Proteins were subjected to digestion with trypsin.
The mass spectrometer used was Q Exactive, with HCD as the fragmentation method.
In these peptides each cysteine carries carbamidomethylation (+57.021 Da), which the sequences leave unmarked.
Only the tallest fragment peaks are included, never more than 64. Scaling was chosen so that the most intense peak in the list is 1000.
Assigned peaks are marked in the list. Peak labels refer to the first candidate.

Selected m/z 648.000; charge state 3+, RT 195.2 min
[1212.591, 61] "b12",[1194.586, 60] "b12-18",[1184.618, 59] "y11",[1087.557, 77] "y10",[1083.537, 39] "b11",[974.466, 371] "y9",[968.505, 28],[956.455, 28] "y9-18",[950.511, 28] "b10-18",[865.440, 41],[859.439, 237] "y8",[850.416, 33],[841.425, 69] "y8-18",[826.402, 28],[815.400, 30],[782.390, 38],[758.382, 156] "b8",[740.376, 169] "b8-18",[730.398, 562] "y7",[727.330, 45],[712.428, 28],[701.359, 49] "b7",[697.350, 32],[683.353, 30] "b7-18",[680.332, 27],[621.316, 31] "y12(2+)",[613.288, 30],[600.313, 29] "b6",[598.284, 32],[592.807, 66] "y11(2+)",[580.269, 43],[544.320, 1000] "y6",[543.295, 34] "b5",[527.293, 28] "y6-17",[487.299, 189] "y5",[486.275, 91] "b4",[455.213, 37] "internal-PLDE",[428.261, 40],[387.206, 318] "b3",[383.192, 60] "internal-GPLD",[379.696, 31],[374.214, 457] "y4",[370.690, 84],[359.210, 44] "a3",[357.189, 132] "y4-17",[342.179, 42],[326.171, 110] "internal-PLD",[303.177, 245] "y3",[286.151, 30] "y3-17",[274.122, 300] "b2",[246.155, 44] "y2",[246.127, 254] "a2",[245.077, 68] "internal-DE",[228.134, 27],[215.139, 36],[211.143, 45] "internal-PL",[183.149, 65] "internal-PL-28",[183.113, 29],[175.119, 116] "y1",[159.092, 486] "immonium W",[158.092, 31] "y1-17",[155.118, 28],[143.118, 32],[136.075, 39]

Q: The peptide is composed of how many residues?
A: Its length is 19 residues.

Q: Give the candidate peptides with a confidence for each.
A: CLIVGGTGPLDEWGIAGAR [0.99]